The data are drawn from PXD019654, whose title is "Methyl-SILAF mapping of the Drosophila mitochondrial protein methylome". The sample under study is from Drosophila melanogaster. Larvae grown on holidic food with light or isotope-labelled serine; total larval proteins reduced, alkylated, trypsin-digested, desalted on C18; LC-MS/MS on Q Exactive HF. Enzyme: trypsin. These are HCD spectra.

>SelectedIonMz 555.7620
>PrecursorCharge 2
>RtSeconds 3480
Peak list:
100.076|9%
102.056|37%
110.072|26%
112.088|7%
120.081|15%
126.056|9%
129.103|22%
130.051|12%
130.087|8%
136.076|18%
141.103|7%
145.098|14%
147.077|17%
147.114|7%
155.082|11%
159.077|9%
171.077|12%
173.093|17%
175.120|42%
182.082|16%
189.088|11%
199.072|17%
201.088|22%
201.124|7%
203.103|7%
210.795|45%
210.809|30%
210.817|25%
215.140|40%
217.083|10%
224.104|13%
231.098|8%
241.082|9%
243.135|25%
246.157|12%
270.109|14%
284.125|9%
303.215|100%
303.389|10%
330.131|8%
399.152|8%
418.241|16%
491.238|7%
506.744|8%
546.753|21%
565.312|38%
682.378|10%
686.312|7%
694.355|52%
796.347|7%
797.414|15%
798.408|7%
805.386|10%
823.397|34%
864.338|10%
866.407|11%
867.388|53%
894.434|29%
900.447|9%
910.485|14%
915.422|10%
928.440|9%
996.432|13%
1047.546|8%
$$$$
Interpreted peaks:
| m/z | ion |
|---|---|
| 175.120 | y1 |
| 303.215 | y2 |
| 418.241 | y3 |
| 565.312 | y4 |
| 694.355 | y5 |
| 823.397 | y6 |
| 894.434 | y7 |
| 491.238 | y8^2 |
| 217.083 | b2 |
| 805.386 | y6-H2O |
| 199.072 | b2-H2O |
| 270.109 | b3-H2O |
| 399.152 | b4-H2O |
| 102.056 | a1 |
| 189.088 | a2 |
| 546.753 | parent-H2O^2 |
| 159.077 | SA internal |
| 173.093 | AE-CO internal |
| 201.088 | AE internal |
| 330.131 | AEE internal |
| 112.088 | imm. R-NH3 |
| 120.081 | imm. F |
Sequences that fit:
1. ESAEEFDKR	0.99
Formula: C46H71N13O19
Monoisotopic mass: 1109.4989 Da
Error: +9.5 ppm
Matched intensity: 46%
From protein: Cytochrome c oxidase subunit 5A, mitochondrial (COX5A, Q94514)
Protein positions: 35-43
Protein's organism: Drosophila melanogaster
Termini: one end was not made by the enzyme
Residues whose order the peaks leave open: none